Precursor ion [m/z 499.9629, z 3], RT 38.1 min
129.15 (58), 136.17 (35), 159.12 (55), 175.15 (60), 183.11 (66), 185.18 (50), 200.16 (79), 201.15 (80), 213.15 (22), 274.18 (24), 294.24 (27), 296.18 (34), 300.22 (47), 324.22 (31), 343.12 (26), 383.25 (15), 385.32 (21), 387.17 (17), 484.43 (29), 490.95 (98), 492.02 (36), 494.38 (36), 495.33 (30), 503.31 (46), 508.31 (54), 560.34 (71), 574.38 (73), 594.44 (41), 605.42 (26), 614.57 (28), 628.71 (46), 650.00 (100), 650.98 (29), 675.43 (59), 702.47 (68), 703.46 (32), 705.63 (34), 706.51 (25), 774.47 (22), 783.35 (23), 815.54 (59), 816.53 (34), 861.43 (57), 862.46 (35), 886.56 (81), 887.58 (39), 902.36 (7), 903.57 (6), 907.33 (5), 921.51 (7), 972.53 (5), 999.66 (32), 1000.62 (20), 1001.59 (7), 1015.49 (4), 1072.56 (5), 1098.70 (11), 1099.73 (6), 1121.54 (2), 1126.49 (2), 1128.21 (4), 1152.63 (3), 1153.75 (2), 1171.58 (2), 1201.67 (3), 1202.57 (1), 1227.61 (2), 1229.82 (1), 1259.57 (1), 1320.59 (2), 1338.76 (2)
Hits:
1) AQAEVLALQASLRK | 99%
Precursor mass error: -0.4 ppm; Intensity explained: 41%; Source protein: Transforming acidic coiled-coil-containing protein 3 (Tacc3, Q9JJ11); Protein positions: 582-595; Residues the ladder does not order: A1-Q2, S11-K14
Peak identities: y1-H2O at 129.15 | b2-NH3 at 183.11 | b2 at 200.16 | y8(3+) at 296.18 | b4-NH3 at 383.25 | y4 at 503.31 | y5 at 574.38 | y11-H2O(2+) at 605.42 | y11(2+) at 614.57 | y12(2+) at 650.00 | y6 at 702.47 | y6+i at 703.46 | y7 at 815.54 | y7+i at 816.53 | y8 at 886.56 | y8+i at 887.58 | y9 at 999.66 | y9+i at 1000.62 | y10 at 1098.70 | y10+i at 1099.73

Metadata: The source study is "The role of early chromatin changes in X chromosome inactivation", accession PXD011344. Sample: Mus musculus. Recorded for this sample: strain: TX1072 female embryonic stem cell line or derived clone; material: embryonic stem cell nuclear extract; extract: anti-FLAG immunoprecipitation, on-bead digest. The protein sample was treated with trypsin for digestion. For these measurements the instrument was Orbitrap Fusion and fragmentation was done by HCD. The fragment scans are low resolution (about ±0.5 m/z).